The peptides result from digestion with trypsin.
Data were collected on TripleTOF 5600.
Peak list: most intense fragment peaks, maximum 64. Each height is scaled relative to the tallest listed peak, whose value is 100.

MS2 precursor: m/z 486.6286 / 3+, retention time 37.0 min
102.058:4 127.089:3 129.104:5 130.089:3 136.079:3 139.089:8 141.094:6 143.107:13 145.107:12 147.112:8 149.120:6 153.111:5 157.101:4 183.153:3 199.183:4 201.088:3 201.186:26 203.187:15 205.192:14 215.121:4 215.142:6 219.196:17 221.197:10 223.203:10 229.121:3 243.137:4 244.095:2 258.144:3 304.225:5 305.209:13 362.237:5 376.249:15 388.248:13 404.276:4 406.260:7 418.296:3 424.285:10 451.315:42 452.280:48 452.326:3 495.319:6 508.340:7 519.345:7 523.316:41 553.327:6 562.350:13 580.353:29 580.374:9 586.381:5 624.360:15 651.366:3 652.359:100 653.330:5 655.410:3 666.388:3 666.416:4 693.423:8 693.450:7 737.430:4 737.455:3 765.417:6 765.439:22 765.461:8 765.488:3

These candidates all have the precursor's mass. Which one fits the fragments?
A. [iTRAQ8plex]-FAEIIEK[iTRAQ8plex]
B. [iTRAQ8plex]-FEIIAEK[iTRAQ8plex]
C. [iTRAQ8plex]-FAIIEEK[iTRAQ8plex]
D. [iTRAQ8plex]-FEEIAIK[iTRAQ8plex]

Choice A ([iTRAQ8plex]-FAEIIEK[iTRAQ8plex]).

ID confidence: 99%
Peaks accounted for: y1 451.32; y2 580.35; y3 693.45; b1 452.28; b2 523.32; b3 652.36; b4 765.44; y2-H2O 562.35; a1 424.29; a2 495.32; a3 624.36; int(AE) 201.09; cleaved tag 305.21